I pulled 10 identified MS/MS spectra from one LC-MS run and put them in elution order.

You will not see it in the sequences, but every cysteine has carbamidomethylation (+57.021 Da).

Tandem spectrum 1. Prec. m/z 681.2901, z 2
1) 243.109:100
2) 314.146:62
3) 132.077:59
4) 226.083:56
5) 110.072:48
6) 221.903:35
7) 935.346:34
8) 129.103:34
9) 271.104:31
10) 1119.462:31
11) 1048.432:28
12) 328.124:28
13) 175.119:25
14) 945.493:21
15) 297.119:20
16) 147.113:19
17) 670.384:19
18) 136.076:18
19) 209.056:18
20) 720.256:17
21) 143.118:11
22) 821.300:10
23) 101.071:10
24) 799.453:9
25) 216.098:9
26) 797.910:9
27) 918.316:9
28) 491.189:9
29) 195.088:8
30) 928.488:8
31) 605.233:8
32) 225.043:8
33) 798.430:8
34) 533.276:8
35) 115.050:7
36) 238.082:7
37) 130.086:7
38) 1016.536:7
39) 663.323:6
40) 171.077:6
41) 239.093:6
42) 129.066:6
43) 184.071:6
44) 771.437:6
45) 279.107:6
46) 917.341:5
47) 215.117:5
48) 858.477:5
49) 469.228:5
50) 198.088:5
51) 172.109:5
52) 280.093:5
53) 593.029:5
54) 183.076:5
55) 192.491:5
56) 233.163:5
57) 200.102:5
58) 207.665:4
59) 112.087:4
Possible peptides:
1. NQALNTDNYGHD [99%]
Organism: Homo sapiens
Assigned peaks:
271.104 y2
328.124 y3
491.189 y4
605.233 y5
720.256 y6
821.300 y7
935.346 y8
1048.432 y9
1119.462 y10
243.109 b2
314.146 b3
917.341 y8-H2O
918.316 y8-NH3
226.083 b2-NH3
297.119 b3-NH3
215.117 a2
172.109 int(QA-CO)
195.088 int(GH)
198.088 int(NT-H2O)
200.102 int(QA)
216.098 int(NT)
101.071 Q immonium
110.072 H immonium
136.076 Y immonium

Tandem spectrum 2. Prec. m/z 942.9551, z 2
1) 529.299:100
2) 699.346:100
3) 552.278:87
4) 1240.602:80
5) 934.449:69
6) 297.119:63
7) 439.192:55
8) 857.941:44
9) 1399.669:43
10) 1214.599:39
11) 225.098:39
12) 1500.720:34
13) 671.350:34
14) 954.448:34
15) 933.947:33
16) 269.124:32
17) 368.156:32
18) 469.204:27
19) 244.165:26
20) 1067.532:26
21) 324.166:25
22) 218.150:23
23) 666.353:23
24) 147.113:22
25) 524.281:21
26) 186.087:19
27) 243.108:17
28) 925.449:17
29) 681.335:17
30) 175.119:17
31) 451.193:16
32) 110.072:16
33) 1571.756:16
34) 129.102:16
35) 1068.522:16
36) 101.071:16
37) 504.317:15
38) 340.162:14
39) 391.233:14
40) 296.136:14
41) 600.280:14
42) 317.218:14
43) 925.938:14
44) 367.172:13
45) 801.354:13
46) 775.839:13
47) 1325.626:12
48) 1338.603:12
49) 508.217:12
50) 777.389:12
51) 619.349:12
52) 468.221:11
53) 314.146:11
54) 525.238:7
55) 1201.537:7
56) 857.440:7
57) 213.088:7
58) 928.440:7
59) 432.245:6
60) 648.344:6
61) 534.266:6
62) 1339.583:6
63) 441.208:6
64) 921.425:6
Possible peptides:
1. QGGAATGQFLCQHPDVAK [99%]
Organism: Homo sapiens
Assigned peaks:
147.113 y1
218.150 y2
317.218 y3
432.245 y4
529.299 y5
666.353 y6
954.448 y8
1067.532 y9
534.266 y9(2+)
1214.599 y10
1399.669 y12
1500.720 y13
1571.756 y14
186.087 b2
243.108 b3
314.146 b4
129.102 y1-H2O
648.344 y6-H2O
777.389 y7-NH3
1325.626 y11-NH3
225.098 b3-H2O
296.136 b4-H2O
297.119 b4-NH3
367.172 b5-H2O
368.156 b5-NH3
468.221 b6-H2O
469.204 b6-NH3
525.238 b7-H2O
801.354 b9-NH3
1201.537 b12-H2O
1338.603 b13-H2O
1339.583 b13-NH3
775.839 b15-H2O(2+)
101.071 a1
933.947 prec-H2O(2+)
934.449 prec-NH3(2+)
213.088 int(PD)
110.072 H immonium

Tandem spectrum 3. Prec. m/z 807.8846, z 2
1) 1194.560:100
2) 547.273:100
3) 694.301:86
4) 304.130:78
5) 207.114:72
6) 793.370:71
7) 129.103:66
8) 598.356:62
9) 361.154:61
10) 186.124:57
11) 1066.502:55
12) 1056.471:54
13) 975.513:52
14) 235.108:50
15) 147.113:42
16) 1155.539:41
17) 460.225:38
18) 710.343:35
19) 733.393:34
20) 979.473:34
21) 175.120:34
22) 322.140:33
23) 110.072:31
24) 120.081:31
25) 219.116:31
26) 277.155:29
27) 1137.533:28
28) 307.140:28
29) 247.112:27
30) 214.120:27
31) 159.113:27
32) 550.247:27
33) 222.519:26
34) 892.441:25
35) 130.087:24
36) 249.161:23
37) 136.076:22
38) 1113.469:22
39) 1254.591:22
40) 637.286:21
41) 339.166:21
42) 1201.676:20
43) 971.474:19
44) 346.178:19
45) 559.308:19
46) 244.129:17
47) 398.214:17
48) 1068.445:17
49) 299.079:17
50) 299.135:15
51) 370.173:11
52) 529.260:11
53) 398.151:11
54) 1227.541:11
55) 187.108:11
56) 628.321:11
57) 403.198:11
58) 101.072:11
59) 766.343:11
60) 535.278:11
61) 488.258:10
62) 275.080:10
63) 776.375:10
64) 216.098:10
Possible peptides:
1. SFSVGASSVVGSGGSSDK [99%]
Organism: Homo sapiens
Assigned peaks:
147.113 y1
550.247 y6
694.301 y8
793.370 y9
892.441 y10
979.473 y11
1066.502 y12
1137.533 y13
1194.560 y14
235.108 b2
322.140 b3
129.103 y1-H2O
130.087 y1-NH3
244.129 y2-H2O
304.130 b3-H2O
403.198 b4-H2O
207.114 a2
159.113 int(SV-CO)
187.108 int(SV)
216.098 int(GAS)
120.081 F immonium

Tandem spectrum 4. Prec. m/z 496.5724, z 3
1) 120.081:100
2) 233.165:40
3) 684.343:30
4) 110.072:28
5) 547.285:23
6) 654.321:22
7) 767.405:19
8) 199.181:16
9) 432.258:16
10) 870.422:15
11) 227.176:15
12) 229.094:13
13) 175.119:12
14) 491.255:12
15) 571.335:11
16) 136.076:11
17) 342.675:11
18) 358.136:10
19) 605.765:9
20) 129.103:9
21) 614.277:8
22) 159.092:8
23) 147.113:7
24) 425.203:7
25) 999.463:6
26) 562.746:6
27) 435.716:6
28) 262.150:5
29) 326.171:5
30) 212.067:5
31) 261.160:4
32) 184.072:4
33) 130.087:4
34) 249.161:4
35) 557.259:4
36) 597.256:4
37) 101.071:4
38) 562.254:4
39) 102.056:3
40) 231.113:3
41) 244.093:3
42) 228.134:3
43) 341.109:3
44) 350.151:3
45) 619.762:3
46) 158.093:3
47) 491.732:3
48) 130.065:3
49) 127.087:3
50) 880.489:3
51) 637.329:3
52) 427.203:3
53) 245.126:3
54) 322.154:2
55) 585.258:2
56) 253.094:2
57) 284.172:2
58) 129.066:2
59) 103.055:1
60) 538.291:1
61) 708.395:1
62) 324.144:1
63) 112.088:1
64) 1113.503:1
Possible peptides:
1. FINNEWHDAVSR [99%]
Organism: Homo sapiens
Assigned peaks:
175.119 y1
262.150 y2
432.258 y4
547.285 y5
684.343 y6
342.675 y6(2+)
870.422 y7
435.716 y7(2+)
999.463 y8
1113.503 y9
557.259 y9(2+)
614.277 y10(2+)
261.160 b2
158.093 y1-NH3
245.126 y2-NH3
427.203 y7-NH3(2+)
605.765 y10-NH3(2+)
233.165 a2
228.134 int(IN)
229.094 int(NN)
244.093 int(NE)
253.094 int(HD)
324.144 int(WH)
358.136 int(NNE)
102.056 E immonium
110.072 H immonium
112.088 R-NH3 immonium
120.081 F immonium
159.092 W immonium

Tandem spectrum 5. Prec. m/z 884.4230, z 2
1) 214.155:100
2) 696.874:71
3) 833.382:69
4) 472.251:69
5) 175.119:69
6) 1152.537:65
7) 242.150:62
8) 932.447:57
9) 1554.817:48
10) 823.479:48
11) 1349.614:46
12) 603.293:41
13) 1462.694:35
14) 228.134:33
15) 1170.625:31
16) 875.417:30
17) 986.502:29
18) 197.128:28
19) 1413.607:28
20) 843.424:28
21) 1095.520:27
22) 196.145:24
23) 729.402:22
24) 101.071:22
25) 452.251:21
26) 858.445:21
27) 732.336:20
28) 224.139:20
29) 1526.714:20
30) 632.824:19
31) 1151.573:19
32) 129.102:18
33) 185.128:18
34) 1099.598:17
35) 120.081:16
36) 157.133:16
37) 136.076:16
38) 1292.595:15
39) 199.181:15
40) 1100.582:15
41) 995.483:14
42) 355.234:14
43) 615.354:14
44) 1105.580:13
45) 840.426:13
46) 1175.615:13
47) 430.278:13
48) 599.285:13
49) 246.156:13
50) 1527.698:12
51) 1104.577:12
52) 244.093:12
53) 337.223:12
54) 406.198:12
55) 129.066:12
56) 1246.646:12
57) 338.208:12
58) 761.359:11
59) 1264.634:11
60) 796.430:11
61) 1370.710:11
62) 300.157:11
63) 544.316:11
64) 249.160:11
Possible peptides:
1. QILGGM[+15.9949]GYVTEMPAER [99%]
Organism: Homo sapiens
Assigned peaks:
175.119 y1
472.251 y4
603.293 y5
732.336 y6
833.382 y7
932.447 y8
1095.520 y9
1152.537 y10
1413.607 y13
242.150 b2
355.234 b3
1292.595 y12-CH4SO
1349.614 y13-CH4SO
1462.694 y14-CH4SO
224.139 b2-H2O
337.223 b3-H2O
338.208 b3-NH3
452.251 b5-NH3
599.285 b6-NH3
101.071 a1
214.155 a2
875.417 prec-H2O(2+)
228.134 int(LGG)
136.076 Y immonium

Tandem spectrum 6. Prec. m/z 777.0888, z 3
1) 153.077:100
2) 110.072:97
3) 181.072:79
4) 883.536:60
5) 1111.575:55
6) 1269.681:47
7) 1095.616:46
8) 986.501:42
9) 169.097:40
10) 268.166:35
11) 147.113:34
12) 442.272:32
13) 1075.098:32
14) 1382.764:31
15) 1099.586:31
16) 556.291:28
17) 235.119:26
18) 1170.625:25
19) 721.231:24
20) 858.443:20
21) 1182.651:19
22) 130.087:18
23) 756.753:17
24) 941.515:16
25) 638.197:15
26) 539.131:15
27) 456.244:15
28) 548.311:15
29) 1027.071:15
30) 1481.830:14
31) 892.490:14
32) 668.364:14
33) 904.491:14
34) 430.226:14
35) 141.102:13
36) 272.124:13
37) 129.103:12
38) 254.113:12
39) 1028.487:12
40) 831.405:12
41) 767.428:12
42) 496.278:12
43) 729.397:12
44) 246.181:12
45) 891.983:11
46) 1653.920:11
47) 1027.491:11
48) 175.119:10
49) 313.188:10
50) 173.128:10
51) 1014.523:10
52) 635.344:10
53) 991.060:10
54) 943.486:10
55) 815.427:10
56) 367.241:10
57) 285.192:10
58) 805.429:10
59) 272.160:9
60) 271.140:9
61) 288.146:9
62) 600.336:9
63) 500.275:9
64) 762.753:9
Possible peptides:
1. [+43.0058]-HPAVVETAVISSPDPVRGEVVK [99%]
Assigned peaks:
147.113 y1
246.181 y2
173.128 y3(2+)
883.536 y8
442.272 y8(2+)
1095.616 y10
548.311 y10(2+)
1182.651 y11
1269.681 y12
635.344 y12(2+)
1382.764 y13
1481.830 y14
1653.920 y16
891.983 y17(2+)
941.515 y18(2+)
991.060 y19(2+)
1075.098 y21(2+)
181.072 b1
129.103 y1-H2O
130.087 y1-NH3
153.077 a1
141.102 int(PA-CO)
169.097 int(PA)
254.113 int(SSP-H2O)
268.166 int(PAV)
272.124 int(SSP)
272.160 int(TAV)
496.278 int(PAVVE)
110.072 H immonium
892.490 y17(2+) isotope

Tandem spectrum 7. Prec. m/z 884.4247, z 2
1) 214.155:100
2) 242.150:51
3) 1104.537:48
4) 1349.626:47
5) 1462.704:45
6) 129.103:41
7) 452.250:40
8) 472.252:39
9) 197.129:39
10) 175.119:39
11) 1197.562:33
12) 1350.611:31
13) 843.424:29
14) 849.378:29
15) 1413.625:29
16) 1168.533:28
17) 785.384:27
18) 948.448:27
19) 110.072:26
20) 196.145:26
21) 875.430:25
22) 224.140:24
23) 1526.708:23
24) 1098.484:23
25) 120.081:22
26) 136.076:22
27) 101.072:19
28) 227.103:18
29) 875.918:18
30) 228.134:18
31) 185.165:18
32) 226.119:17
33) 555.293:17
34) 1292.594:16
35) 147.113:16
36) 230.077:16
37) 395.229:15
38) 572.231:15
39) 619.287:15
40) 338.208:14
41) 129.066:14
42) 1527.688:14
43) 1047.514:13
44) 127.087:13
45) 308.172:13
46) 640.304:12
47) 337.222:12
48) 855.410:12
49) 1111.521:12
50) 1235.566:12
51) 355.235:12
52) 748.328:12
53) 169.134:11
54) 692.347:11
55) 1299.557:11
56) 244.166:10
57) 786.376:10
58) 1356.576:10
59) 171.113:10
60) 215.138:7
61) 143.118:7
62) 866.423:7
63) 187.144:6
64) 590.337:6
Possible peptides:
1. QILGGMGYVTEM[+15.9949]PAER [99%]
Organism: Homo sapiens
Assigned peaks:
175.119 y1
472.252 y4
619.287 y5
748.328 y6
849.378 y7
948.448 y8
1111.521 y9
1168.533 y10
1299.557 y11
1413.625 y13
1526.708 y14
242.150 b2
355.235 b3
555.293 y5-CH4SO
785.384 y7-CH4SO
1047.514 y9-CH4SO
1104.537 y10-CH4SO
1235.566 y11-CH4SO
1292.594 y12-CH4SO
1462.704 y14-CH4SO
224.140 b2-H2O
337.222 b3-H2O
338.208 b3-NH3
395.229 b4-NH3
452.250 b5-NH3
640.304 b7-NH3
101.072 a1
214.155 a2
875.430 prec-H2O(2+)
875.918 prec-NH3(2+)
143.118 int(LG-CO)
171.113 int(LG)
228.134 int(LGG)
136.076 Y immonium

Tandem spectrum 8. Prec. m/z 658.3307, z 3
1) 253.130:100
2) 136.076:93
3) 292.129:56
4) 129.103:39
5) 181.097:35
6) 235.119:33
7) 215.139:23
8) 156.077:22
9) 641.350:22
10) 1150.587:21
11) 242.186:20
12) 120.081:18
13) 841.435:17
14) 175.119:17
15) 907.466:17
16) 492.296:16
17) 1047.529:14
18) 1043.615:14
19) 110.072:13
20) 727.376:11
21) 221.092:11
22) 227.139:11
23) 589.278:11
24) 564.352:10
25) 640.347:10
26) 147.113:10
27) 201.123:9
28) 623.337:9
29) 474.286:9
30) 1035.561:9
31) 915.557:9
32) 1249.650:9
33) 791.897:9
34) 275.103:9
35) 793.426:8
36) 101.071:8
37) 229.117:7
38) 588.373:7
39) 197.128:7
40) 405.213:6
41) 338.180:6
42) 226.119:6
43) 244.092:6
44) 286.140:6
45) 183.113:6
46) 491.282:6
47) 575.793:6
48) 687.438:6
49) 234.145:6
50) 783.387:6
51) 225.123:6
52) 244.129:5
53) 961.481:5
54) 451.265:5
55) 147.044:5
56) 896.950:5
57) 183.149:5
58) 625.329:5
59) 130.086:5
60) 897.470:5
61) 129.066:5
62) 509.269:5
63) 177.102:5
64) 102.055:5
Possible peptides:
1. YQVEGFVDKNNDLLYR [99%]
Organism: Homo sapiens
Assigned peaks:
175.119 y1
338.180 y2
451.265 y3
564.352 y4
793.426 y6
907.466 y7
1035.561 y8
1150.587 y9
575.793 y9(2+)
1249.650 y10
625.329 y10(2+)
727.376 y12(2+)
791.897 y13(2+)
841.435 y14(2+)
292.129 b2
509.269 y8-H2O(2+)
783.387 y13-NH3(2+)
896.950 y15-NH3(2+)
275.103 b2-NH3
286.140 int(VEG)
101.071 Q immonium
102.055 E immonium
120.081 F immonium
136.076 Y immonium

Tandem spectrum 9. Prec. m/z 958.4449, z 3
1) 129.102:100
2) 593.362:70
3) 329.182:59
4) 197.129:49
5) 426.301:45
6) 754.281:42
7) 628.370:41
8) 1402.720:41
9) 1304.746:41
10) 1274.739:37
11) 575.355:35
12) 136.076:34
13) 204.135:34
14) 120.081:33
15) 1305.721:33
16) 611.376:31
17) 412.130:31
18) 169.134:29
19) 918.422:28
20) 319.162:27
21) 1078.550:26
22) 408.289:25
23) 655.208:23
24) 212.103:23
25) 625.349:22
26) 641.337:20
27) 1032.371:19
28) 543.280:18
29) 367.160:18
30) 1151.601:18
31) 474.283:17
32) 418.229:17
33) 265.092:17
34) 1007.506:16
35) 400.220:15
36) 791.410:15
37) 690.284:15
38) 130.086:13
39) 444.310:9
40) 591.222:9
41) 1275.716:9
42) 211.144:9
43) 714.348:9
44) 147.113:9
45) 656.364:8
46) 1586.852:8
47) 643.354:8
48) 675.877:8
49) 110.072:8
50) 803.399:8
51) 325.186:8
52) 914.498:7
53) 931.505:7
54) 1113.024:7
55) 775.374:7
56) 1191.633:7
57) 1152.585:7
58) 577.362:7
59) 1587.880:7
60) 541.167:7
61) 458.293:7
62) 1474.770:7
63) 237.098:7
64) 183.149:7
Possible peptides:
1. [+43.0058]-THMENVYDFYKPNLASEYPIVDGK [90%]
Organism: Homo sapiens
Assigned peaks:
147.113 y1
204.135 y2
319.162 y3
418.229 y4
628.370 y6
1007.506 y9
1078.550 y10
1191.633 y11
1402.720 y13
129.102 y1-H2O
130.086 y1-NH3
400.220 y4-H2O
325.186 int(PNL)
110.072 H immonium
120.081 F immonium
136.076 Y immonium

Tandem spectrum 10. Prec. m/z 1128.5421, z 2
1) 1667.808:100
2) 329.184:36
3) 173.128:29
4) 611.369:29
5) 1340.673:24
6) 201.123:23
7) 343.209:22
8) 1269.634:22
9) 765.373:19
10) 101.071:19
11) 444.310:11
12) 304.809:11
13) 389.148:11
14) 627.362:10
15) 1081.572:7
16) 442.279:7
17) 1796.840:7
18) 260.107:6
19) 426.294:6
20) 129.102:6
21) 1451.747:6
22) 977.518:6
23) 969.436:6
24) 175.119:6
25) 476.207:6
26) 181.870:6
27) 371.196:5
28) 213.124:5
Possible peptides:
1. TVQMEPTEAYEVLCYVPAR [99%]
Organism: Homo sapiens
Assigned peaks:
175.119 y1
343.209 y3
442.279 y4
765.373 y6
977.518 y8
1269.634 y10
1340.673 y11
1667.808 y14
1796.840 y15
201.123 b2
329.184 b3
969.436 b9-H2O
173.128 a2
260.107 int(QM)
389.148 int(QME)
101.071 Q immonium

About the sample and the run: Derived from Homo sapiens. The sample: material: liver tissue; method: LC-MS/MS, Q Exactive HF. These are HCD spectra.